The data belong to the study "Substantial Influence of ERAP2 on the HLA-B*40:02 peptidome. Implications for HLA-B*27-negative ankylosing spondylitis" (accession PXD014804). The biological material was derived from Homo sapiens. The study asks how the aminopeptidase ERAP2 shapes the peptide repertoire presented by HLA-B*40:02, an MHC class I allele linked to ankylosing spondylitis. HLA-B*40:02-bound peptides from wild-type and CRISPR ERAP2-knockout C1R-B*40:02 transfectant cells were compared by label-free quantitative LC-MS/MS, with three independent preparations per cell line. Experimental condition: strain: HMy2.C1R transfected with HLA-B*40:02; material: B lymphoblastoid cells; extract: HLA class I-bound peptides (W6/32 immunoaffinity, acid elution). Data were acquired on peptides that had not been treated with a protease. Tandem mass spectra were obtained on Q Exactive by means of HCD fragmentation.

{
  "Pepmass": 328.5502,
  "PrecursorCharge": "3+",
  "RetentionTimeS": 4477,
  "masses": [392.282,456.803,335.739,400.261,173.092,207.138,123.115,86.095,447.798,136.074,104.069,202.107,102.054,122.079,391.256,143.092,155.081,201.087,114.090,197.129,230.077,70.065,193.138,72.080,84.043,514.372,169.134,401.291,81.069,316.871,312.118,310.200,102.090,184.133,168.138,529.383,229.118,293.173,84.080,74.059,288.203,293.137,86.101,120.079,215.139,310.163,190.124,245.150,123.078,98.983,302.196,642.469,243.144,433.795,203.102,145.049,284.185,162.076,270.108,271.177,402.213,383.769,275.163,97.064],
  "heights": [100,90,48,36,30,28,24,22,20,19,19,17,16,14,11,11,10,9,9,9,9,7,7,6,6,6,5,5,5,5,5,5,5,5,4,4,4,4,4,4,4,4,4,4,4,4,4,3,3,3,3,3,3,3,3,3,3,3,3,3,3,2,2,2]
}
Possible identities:
1. AELRLLRL, 90%
2. AELRILRL, 10%
Leucine and isoleucine cannot be told apart here.
PTMs: none | Molecular formula: C44H82N14O11 | Theoretical neutral mass: 982.6287 Da | Precursor error: +0.0 ppm | Order not fixed by the main ion series: R7-L8
Peak assignments (best match):
288.203: y2 +RL
401.291: y3 +L
514.372: y4 +L
335.739: y5++ +R
392.282: y6++ +L
456.803: y7++ +E
201.087: b2 +AE
114.090: y1-H2O
271.177: y2-NH3
383.769: y6-NH3++
447.798: y7-H2O++
173.092: a2
84.043: immonium E-H2O
86.095: immonium L/I
102.054: immonium E